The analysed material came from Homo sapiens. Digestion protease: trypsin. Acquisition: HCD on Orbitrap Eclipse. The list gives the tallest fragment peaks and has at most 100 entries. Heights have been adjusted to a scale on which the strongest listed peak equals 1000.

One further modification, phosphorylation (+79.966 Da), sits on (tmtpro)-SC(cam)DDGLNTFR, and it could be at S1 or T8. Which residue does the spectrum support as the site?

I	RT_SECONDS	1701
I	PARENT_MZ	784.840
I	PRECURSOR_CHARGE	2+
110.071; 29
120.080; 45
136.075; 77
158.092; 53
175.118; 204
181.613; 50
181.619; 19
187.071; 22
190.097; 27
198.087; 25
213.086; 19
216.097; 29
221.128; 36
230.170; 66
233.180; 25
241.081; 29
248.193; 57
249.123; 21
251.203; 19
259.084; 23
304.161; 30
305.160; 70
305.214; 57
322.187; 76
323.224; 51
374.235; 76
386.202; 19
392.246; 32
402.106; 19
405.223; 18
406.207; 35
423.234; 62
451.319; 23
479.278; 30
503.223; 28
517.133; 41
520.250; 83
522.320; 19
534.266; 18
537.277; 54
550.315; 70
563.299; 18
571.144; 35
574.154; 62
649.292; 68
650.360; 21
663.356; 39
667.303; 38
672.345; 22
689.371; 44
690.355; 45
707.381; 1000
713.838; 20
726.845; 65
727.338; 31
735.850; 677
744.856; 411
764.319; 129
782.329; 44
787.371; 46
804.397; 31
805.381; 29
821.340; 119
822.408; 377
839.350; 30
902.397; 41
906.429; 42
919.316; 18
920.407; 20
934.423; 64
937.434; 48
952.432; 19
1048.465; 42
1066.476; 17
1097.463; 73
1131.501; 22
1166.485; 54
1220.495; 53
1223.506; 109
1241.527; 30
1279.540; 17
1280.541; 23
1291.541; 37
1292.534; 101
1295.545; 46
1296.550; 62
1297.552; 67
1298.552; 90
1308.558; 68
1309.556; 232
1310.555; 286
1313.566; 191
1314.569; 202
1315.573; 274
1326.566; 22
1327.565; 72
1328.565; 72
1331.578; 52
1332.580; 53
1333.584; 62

y6 at 707.381, y7 at 822.408 and y9 at 1097.463 will fit S1 but will not fit T8. The location is S1: (tmtpro)-S(ph)C(cam)DDGLNTFR.

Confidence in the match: 0.99
Fragment ions: y1 at 175.12 | y2 at 322.19 | y3 at 423.23 | y4 at 537.28 | y5 at 650.36 | y6 at 707.38 | y7 at 822.41 | y8 at 937.43 | y9 at 1097.46 | b5 at 919.32 | y1-NH3 at 158.09 | y2-NH3 at 305.16 | y3-H2O at 405.22 | y3-NH3 at 406.21 | y4-NH3 at 520.25 | y6-H2O at 689.37 | y6-NH3 at 690.36 | y7-H2O at 804.40 | y7-NH3 at 805.38 | y8-NH3 at 920.41 | b2-H3PO4 at 534.27 | b3-H3PO4 at 649.29 | b4-H3PO4 at 764.32 | b5-H3PO4 at 821.34 | b6-H3PO4 at 934.42 | b7-H3PO4 at 1048.47 | parent-H3PO4²⁺ at 735.85 | internal NT-H2O at 198.09 | internal NT at 216.10 | internal TF-CO at 221.13 | internal TF at 249.12 | internal GLNT at 386.20 | immonium F at 120.08 | intact tag at 305.21